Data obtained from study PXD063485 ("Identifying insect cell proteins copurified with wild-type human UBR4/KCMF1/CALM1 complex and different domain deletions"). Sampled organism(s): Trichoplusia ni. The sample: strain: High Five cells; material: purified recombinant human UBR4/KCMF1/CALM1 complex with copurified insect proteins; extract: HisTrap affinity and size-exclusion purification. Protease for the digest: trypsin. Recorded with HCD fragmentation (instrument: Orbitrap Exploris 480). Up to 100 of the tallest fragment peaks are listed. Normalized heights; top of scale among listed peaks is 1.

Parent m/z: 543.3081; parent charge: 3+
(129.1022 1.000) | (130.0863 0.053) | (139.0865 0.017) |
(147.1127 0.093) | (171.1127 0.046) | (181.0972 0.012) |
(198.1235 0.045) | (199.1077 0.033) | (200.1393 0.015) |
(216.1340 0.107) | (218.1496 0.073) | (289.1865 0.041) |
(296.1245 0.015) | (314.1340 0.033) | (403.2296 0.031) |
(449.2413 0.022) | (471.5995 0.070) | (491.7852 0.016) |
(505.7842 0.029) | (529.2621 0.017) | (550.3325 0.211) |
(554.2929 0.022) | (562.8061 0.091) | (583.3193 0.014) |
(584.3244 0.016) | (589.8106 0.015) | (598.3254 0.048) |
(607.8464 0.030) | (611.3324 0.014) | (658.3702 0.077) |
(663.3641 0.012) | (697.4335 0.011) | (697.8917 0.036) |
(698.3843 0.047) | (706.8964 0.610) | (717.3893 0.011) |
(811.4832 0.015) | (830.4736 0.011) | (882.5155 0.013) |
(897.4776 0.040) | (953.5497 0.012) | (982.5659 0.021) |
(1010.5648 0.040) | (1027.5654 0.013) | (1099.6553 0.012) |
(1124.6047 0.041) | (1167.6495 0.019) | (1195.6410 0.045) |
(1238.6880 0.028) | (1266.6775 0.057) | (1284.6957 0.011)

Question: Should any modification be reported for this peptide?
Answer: No, nothing to report.

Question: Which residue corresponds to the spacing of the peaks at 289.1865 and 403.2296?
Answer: The match is asparagine (N): gap 114.0431, residue mass 114.0429.

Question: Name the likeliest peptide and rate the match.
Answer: SKPTDIRLSNINAAK - 99%

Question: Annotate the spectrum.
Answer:
m/z 129.1022: y1-H2O
m/z 130.0863: y1-NH3
m/z 147.1127: y1
m/z 198.1235: b2-H2O
m/z 199.1077: b2-NH3
m/z 200.1393: y2-H2O
m/z 216.1340: b2
m/z 218.1496: y2
m/z 289.1865: y3
m/z 296.1245: internal-PTD-H2O
m/z 314.1340: internal-PTD
m/z 403.2296: y4
m/z 471.5995: y13³⁺
m/z 529.2621: b5
m/z 550.3325: y10²⁺
m/z 583.3193: internal-PTDIR
m/z 607.8464: y11²⁺
m/z 658.3702: y12²⁺
m/z 697.8917: y13-H2O²⁺
m/z 698.3843: y13-NH3²⁺
m/z 706.8964: y13²⁺
m/z 717.3893: y7
m/z 830.4736: y8
m/z 1099.6553: y10